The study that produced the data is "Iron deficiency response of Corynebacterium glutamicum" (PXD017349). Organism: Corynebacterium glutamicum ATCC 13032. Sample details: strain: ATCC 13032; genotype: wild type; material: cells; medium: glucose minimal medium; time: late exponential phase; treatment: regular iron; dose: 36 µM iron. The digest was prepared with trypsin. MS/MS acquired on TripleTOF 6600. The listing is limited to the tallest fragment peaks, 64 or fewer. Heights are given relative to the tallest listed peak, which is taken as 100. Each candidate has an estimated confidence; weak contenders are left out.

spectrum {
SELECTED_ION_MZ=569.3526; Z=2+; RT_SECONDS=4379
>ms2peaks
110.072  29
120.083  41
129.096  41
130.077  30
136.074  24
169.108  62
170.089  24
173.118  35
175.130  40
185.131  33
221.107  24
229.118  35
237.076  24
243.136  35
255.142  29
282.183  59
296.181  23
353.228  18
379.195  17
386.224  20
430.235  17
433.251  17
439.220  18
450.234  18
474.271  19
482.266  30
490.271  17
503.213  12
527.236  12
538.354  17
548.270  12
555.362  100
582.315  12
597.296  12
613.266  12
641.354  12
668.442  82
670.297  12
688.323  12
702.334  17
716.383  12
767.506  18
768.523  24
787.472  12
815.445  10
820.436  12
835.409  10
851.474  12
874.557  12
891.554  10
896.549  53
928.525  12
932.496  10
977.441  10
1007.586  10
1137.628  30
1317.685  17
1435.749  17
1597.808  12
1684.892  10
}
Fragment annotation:
- y5, 555.362
- y6 +I, 668.442
- y7 +V, 767.506
- y8 +E, 896.549
Possible peptides:
* AGLEVIPAIVR, probability 90%
Molecular formula: C52H92N14O14
Precursor mass error: -1.0 ppm
Share of listed intensity explained: 18%
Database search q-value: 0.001
Protein: Predicted transcriptional regulators (Cgl3094, Q8NL55)
Protein positions: 188-198
Neutral mass: 1136.691 Da
Order not shown by the fragments: A1-L3, P7-R11